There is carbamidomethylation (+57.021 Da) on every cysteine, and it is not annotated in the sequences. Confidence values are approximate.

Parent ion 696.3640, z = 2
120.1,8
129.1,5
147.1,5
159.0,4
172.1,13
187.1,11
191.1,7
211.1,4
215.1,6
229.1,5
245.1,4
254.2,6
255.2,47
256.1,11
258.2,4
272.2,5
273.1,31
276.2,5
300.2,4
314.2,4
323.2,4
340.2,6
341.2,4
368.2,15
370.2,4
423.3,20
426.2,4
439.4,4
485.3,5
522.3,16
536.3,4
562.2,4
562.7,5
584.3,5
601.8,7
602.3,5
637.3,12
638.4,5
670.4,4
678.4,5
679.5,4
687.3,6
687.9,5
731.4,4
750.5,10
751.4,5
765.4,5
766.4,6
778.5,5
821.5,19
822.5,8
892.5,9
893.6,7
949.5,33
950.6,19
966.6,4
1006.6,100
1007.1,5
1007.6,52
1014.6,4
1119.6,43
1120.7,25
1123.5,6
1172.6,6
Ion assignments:
1006.6,y10
255.2,b3-H2O
1119.6,y11
949.5,y9
273.1,b3
1120.7,y11 isotope
423.3,y3
821.5,y7
950.6,y9 isotope
522.3,y4
368.2,b4-H2O
172.1,b2
637.3,y5
750.5,y6
892.5,y8
120.1,F immonium
822.5,y7 isotope
893.6,y8 isotope
687.3,p-H2O^2+
147.1,y1
751.4,y6 isotope
129.1,y1-H2O
276.2,y2
638.4,y5 isotope
426.2,b5-NH3
245.1,a3
258.2,y2-H2O
Peptide matches:
* NGTLGGAALDVFEK, confident
Modifications: none; Monoisotopic mass: 1390.7092 Da; Precursor error: +3.0 ppm; Observed mass: 1390.713 Da

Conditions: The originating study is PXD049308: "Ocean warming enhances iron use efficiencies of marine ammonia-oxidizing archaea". Source organism: Nitrosopumilus maritimus SCM1. Experimental condition: strain: SCM1; material: whole cells; medium: trace metal clean medium with 1 mM ammonia. The protein sample was treated with trypsin for digestion. Instrument of acquisition: Orbitrap Fusion. The fragment scans are low resolution (about ±0.5 m/z).